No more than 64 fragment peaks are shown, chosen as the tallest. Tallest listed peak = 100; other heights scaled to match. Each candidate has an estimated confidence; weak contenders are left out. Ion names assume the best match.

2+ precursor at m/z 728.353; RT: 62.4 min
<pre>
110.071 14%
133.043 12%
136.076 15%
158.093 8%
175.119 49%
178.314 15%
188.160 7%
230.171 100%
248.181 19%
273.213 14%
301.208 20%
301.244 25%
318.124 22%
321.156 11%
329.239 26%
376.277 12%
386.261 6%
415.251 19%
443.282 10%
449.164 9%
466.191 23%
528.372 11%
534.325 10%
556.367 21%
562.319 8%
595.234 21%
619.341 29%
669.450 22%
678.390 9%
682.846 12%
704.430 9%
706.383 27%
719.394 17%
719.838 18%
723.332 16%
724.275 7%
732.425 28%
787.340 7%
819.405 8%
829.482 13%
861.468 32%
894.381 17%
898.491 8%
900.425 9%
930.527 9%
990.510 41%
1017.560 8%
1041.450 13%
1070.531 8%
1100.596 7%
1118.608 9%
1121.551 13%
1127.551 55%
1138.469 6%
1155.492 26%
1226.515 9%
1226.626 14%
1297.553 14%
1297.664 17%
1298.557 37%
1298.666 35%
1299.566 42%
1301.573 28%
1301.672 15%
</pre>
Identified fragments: y1 +R at 175.119; y3 +MC[+57.0215] at 466.191; y4 +E at 595.234; y5 +E at 724.275; y7 +GI at 894.381; y8 +F at 1041.450; y9 +N at 1155.492; b1 +[+229.1629]-A at 301.208; b2 +N at 415.251; b3 +F at 562.319; b4 +G at 619.341; b5 +I at 732.425; b6 +E at 861.468; b7 +E at 990.510; b8 +M at 1121.551; y1-NH3 at 158.093; y2-NH3 at 318.124; y3-NH3 at 449.164; y9-NH3 at 1138.469; a1 at 273.213; a3 at 534.325; a5 at 704.430; p-NH3++ at 719.838; C(cam) immonium at 133.043; intact tag at 230.171
Call: [+229.1629]-ANFGIEEMC[+57.0215]R (99%)
Mods: a TMT 6/10/11-plex tag on the N-terminus and carbamidomethylation on C9 | Elemental formula: C58[13C]4H99N16[15N]O19S2 | Calculated mass: 1454.6849 Da | Bonds covered: 9 of 9 | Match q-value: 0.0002 | Residues whose order the peaks leave open: none
Likely co-fragmented peptide: [+229.1629]-VGGILC[+57.0215]TSTYR/2 at m/z 728.40, with b2 at 386.261; b3 at 443.282; b4 at 556.367; b5 at 669.450; y6 at 787.340; b6 at 829.482; y7 at 900.425; b7 at 930.527; b8 at 1017.560; y9 at 1070.531; b9 at 1118.608; y10 at 1127.551

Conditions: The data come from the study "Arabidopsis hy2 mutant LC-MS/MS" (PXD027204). Species sampled: Arabidopsis thaliana. Seedlings lysed in urea/SDS buffer, FASP digestion, TMT6 labelling, offline pre-fractionation on Ultimate 3000, nano-LC-MS/MS on Orbitrap Fusion Lumos with EASY-nLC; Proteome Discoverer 2.1 and Scaffold Q+. Sample conditions: strain: Col-4; material: seedlings; genotype: wild type; medium: half-strength Murashige and Skoog, 1% sucrose, agar; fraction: 5. Protein digestion was performed with trypsin. The peptide ions were fragmented by HCD; the mass spectrometer was Orbitrap Fusion Lumos.